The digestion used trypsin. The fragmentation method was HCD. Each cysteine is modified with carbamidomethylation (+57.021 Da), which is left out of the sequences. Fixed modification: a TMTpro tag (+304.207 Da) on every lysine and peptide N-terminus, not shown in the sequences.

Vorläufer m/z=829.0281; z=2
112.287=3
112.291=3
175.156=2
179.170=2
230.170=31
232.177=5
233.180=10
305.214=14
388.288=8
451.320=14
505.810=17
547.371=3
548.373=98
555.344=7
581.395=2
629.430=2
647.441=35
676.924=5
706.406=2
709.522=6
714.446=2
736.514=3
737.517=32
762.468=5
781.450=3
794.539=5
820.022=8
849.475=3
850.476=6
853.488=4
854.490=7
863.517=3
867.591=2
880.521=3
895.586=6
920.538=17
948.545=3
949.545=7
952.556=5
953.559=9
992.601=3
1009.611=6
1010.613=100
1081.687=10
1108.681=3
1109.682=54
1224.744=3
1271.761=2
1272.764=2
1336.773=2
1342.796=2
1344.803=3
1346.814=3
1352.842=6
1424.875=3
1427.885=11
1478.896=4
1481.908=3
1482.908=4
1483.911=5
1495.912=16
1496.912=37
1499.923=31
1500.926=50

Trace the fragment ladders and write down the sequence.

From precursor m/z 829.0281 and charge 2+, the neutral mass comes to 1656.042 Da.

y series from the C-terminal end, starting value H2O + H+ (19.018):
y1 451.320: +432.302 = K(+304.21)
y2 548.373: +97.053 = P
y3 647.441: +99.068 = V
y4 762.468: +115.027 = D
y5 863.517: +101.049 = T
y6 920.538: +57.021 = G
From: last y ion; to: whole peptide (MH+); difference: 736.51 = K(+304.21) with the terminal +304.21

b series read N-terminus first; origin at a proton (1.007):
b1 737.517: +736.510 = K(+304.21) with the terminal +304.21
b2 794.539: +57.022 = G
b3 895.586: +101.047 = T
b4 1010.613: +115.027 = D
b5 1109.682: +99.069 = V
Remaining mass between the last b ion and MH+ - H2O: 529.36 = a mass that would fit K(+304.21) + P

KGTDVPK is the matched peptide, and its calculated mass is 1656.039 Da.

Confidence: 99%
Interpreted peaks:
* 1010.613 = b4
* 548.373 = y2
* 1109.682 = b5
* 647.441 = y3
* 737.517 = b1
* 505.810 = b4^2
* 920.538 = y6
* 305.214 = cleaved tag
* 451.320 = y1
* 1081.687 = a5
* 820.022 = parent-H2O^2
* 555.344 = b5^2
* 895.586 = b3
* 709.522 = a1
* 794.539 = b2
* 762.468 = y4
* 863.517 = y5
* 992.601 = b4-H2O
* 867.591 = a3
* 629.430 = y3-H2O